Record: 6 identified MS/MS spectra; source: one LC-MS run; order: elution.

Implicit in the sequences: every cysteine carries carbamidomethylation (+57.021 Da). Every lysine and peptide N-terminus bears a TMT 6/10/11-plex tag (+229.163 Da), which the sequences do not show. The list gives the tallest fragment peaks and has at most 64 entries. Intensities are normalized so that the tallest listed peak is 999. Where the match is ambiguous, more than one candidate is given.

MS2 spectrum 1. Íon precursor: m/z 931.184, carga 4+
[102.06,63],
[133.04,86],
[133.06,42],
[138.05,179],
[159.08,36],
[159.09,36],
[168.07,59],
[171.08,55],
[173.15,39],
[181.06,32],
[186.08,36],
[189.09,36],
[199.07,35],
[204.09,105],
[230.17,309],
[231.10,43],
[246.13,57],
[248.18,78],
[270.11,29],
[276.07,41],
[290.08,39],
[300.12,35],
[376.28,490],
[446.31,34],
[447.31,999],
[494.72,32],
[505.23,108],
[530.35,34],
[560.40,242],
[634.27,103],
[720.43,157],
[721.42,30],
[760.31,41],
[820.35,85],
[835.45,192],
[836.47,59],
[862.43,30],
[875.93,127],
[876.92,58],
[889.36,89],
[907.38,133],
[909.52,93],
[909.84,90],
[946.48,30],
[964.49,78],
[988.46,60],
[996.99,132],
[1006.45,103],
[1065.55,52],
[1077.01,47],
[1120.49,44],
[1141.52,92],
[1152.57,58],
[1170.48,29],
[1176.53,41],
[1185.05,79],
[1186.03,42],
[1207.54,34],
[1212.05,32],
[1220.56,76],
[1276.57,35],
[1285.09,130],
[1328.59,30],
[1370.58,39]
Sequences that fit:
1) CDEWSVNSEGKIECESAESTEDCIAK selected as M+1 | secure, 99%
What each peak is: 102.06 is imm(E), 133.04 is imm(C(cam)), 159.08 is int SA, 159.09 is imm(W), 171.08 is int ST-18, 189.09 is int ST, 230.17 is intact tag, 231.10 is int TE, 276.07 is int DC, 290.08 is int EC, 376.28 is y1, 447.31 is y2, 505.23 is b2, 560.40 is y3, 634.27 is b3, 720.43 is y4, 820.35 is b4, 835.45 is y5, 875.93 is b11(2+), 889.36 is b5-18, 907.38 is b5, 946.48 is y6-18, 964.49 is y6, 996.99 is b13(2+), 1006.45 is b6, 1065.55 is y7, 1077.01 is b14(2+), 1120.49 is b7, 1141.52 is b15(2+), 1152.57 is y8, 1176.53 is b16-17(2+), 1185.05 is b16(2+), 1207.54 is b8, 1212.05 is b17-17(2+), 1220.56 is b17(2+), 1276.57 is b18-17(2+), 1285.09 is b18(2+), 1328.59 is b19(2+)

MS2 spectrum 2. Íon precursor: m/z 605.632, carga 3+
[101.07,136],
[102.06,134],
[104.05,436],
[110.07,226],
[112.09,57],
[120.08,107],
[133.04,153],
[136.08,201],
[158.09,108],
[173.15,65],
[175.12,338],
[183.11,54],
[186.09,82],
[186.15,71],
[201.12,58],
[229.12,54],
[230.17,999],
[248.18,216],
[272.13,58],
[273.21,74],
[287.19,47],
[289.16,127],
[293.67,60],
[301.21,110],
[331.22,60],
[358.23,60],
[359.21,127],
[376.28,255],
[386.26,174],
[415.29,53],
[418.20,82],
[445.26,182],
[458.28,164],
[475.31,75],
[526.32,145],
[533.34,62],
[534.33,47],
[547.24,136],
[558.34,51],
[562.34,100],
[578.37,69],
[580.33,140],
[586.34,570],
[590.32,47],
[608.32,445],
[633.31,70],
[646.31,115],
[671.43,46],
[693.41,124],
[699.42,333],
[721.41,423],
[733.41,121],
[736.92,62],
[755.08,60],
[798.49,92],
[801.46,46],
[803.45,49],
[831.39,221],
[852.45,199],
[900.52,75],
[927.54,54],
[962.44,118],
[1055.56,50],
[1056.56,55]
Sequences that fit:
1) GASYLMMGQVEENR selected as M+1 | secure, 99%
What each peak is: 101.07 is imm(Q), 102.06 is imm(E), 104.05 is imm(M), 112.09 is imm(R-17), 136.08 is imm(Y), 158.09 is y1-17, 175.12 is y1, 230.17 is intact tag, 272.13 is y2-17, 287.19 is b1, 289.16 is y2, 358.23 is b2, 418.20 is y3, 445.26 is b3, 547.24 is y4, 580.33 is a4, 608.32 is b4, 646.31 is y5, 693.41 is a5, 721.41 is b5, 831.39 is y7, 852.45 is b6, 962.44 is y8

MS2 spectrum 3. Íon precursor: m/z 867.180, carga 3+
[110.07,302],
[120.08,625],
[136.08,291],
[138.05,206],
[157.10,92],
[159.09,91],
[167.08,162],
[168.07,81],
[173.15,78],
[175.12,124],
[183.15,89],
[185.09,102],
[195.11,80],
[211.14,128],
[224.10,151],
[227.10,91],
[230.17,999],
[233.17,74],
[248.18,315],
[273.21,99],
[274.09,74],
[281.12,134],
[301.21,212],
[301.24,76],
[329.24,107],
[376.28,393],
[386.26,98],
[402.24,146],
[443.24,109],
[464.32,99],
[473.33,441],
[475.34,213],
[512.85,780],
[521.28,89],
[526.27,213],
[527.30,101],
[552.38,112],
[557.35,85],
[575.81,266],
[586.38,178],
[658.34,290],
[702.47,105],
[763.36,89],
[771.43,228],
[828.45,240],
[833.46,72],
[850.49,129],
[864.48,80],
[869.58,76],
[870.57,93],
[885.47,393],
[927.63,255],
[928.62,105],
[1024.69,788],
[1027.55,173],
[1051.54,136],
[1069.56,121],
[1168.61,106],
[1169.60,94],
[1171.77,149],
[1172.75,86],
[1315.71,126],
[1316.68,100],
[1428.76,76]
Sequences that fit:
1) APEMLGGPSVFIFPPKPK | secure, 99%
What each peak is: 120.08 is imm(F), 157.10 is int PS-28, 167.08 is int PS-18, 185.09 is int PS, 195.11 is int PP, 227.10 is int PE, 230.17 is intact tag, 273.21 is a1, 301.21 is b1, 376.28 is y1, 464.32 is y4(2+), 473.33 is y2, 512.85 is y5(2+), 527.30 is b3, 586.38 is y6(2+), 658.34 is b4, 771.43 is b5, 828.45 is b6, 885.47 is b7, 927.63 is y4, 1024.69 is y5, 1051.54 is b9-18, 1069.56 is b9, 1168.61 is b10, 1171.77 is y6, 1315.71 is b11, 1428.76 is b12

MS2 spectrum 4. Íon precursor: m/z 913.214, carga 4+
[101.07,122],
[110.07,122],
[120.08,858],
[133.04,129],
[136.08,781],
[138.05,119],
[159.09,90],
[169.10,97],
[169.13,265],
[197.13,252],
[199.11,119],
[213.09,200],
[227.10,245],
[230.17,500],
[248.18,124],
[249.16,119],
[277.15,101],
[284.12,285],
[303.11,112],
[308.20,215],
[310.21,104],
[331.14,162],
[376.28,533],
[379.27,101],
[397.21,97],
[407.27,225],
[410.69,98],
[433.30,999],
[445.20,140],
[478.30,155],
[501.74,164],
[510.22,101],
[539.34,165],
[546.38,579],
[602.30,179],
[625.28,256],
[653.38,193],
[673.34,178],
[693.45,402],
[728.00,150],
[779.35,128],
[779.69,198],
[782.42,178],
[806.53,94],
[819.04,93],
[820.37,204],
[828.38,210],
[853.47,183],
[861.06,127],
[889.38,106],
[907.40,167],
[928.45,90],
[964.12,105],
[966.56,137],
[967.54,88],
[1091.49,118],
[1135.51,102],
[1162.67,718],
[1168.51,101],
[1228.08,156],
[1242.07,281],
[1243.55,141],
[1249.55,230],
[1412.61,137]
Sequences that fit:
1) GEADAM(ox)SLDGGYIYIAGQCGLVPVLAENYK selected as M+1 | probable, 90%
What each peak is: 101.07 is imm(Q), 133.04 is imm(C(cam)), 136.08 is imm(Y), 230.17 is intact tag, 310.21 is int LVP, 331.14 is int CGL, 376.28 is y1, 539.34 is y2, 602.30 is b4, 653.38 is y3, 673.34 is b5, 782.42 is y4, 820.37 is b6, 853.47 is y5, 889.38 is b7-18, 907.40 is b7, 966.56 is y6, 1135.51 is b9, 1162.67 is y8, 1249.55 is b11, 1412.61 is b12

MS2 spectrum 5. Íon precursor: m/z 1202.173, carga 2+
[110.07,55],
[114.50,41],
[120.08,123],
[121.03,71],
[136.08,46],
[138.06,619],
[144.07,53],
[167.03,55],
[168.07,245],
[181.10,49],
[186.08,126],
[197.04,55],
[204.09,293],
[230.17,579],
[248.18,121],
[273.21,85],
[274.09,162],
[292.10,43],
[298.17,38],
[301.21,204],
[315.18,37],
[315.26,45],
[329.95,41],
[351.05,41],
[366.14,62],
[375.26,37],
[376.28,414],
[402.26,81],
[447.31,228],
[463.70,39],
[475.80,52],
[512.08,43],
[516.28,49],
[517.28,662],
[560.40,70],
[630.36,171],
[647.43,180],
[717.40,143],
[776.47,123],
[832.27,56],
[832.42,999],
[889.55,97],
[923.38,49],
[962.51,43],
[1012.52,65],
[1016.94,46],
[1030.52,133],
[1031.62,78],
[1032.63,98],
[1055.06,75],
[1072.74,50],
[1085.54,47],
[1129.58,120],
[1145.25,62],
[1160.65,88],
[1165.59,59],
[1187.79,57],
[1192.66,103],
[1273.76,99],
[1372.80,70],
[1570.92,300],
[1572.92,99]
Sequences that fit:
1) ATDLSDPTVLEAALESLAK selected as M+1 | secure, 99%
What each peak is: 230.17 is intact tag, 273.21 is a1, 301.21 is b1, 376.28 is y1, 402.26 is b2, 447.31 is y2, 517.28 is b3, 560.40 is y3, 630.36 is b4, 647.43 is y4, 717.40 is b5, 776.47 is y5, 832.42 is b6, 889.55 is y6, 1012.52 is b8-18, 1030.52 is b8, 1129.58 is b9, 1192.66 is precursor-18(2+), 1273.76 is y10, 1570.92 is y13

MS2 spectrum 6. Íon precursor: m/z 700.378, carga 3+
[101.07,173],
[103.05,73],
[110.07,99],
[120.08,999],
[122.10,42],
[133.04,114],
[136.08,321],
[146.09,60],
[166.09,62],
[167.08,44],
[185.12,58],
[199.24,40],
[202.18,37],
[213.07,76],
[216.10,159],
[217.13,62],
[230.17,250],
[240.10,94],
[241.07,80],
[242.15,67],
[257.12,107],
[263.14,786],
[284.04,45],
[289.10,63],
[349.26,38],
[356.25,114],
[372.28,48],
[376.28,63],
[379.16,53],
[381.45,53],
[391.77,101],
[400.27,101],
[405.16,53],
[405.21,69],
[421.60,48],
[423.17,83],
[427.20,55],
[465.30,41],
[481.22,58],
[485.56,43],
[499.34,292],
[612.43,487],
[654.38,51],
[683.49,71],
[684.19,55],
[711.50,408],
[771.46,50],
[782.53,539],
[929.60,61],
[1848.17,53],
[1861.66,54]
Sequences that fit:
1) GLVLVAFSQYLQQCPF | secure, 99%
What each peak is: 101.07 is imm(Q), 120.08 is imm(F), 133.04 is imm(C(cam)), 136.08 is imm(Y), 166.09 is y1, 216.10 is int SQ, 230.17 is intact tag, 242.15 is int LQ, 257.12 is int QQ, 263.14 is y2, 289.10 is int QC, 372.28 is a2, 400.27 is b2, 405.16 is y3-18, 405.21 is int QYL, 423.17 is y3, 499.34 is b3, 612.43 is b4, 711.50 is b5, 782.53 is b6, 929.60 is b7

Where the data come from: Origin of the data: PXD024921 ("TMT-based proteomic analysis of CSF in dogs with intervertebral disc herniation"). The origin of the sample is Canis lupus familiaris. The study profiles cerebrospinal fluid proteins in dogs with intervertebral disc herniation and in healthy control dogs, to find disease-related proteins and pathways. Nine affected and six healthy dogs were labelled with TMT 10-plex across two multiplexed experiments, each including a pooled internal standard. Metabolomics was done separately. Sample details: material: cerebrospinal fluid; multiplexed groups: intervertebral disc herniation and healthy control, with pooled internal standard. Enzyme: trypsin. The peptides were measured on Q Exactive Plus.